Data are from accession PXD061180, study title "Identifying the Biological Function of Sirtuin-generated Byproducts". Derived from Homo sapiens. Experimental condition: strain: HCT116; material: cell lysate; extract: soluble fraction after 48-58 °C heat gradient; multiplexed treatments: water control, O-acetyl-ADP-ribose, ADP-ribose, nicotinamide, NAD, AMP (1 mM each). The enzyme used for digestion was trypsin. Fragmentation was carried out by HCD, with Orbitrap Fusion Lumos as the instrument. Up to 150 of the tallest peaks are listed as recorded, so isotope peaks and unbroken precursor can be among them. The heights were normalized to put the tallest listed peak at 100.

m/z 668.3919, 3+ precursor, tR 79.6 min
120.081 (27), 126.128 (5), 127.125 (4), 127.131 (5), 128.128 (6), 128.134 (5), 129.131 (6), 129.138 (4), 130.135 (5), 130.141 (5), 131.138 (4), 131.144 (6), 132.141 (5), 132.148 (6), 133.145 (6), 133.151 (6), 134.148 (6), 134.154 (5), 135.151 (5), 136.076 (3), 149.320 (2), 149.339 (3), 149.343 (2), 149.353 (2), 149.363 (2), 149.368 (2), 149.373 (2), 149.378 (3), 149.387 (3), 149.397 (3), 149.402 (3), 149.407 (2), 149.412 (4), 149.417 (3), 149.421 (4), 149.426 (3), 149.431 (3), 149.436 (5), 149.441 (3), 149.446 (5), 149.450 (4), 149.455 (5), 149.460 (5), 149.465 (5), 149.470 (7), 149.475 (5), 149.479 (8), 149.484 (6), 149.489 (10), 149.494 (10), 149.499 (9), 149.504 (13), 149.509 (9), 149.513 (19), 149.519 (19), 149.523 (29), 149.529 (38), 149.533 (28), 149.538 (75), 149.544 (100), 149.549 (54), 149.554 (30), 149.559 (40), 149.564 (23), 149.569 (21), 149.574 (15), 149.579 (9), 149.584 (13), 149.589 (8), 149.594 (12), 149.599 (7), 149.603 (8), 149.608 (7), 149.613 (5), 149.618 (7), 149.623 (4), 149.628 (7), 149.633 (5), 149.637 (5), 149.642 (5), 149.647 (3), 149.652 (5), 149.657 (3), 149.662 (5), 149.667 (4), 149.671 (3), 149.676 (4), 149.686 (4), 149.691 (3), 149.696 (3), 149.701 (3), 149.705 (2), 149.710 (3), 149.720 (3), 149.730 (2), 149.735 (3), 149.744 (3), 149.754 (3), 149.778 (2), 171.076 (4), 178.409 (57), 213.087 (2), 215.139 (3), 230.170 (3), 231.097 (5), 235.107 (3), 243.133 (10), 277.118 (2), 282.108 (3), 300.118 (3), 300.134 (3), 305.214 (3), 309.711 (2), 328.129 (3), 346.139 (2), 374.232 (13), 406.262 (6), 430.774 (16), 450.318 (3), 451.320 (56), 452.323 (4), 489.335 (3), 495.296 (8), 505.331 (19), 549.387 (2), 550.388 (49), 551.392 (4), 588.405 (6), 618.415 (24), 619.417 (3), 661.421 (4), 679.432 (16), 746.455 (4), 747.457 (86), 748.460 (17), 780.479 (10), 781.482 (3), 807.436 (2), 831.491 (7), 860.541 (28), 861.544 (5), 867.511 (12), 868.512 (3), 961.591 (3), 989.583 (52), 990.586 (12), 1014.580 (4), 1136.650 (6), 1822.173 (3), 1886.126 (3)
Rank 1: (tmtpro)-TVIEIEFSTEVK(tmtpro) (99%)
Chemical formula: C79[13C]14H153N15[15N]4O28 | Calculated mass: 2002.1484 Da | Mass error: +2.8 ppm | Backbone bonds with an ion: 11 of 11 | From protein: WD repeat domain phosphoinositide-interacting protein 3 (WDR45B, Q5MNZ6) | Protein's organism: Homo sapiens | Order taken from the database: none
Peak identities: imm F = 120.081 | reporter ion = 126.128 | reporter ion = 127.125 | reporter ion = 127.131 | reporter ion = 128.128 | reporter ion = 128.134 | reporter ion = 129.131 | reporter ion = 129.138 | reporter ion = 130.135 | reporter ion = 130.141 | reporter ion = 131.138 | reporter ion = 131.144 | reporter ion = 132.141 | reporter ion = 132.148 | reporter ion = 133.145 | reporter ion = 133.151 | reporter ion = 134.148 | reporter ion = 134.154 | reporter ion = 135.151 | intact tag = 305.214 | b1 = 406.262 | y1 = 451.320 | y1 13C = 452.323 | b2 = 505.331 | y2 = 550.388 | y2 13C = 551.392 | b3 = 618.415 | b3 13C = 619.417 | y3-H2O = 661.421 | y3 = 679.432 | b4 = 747.457 | b4 13C = 748.460 | y4 = 780.479 | y4 13C = 781.482 | b5 = 860.541 | b5 13C = 861.544 | y5 = 867.511 | y5 13C = 868.512 | a6 = 961.591 | b6 = 989.583 | b6 13C = 990.586 | y6 = 1014.580 | b7 = 1136.650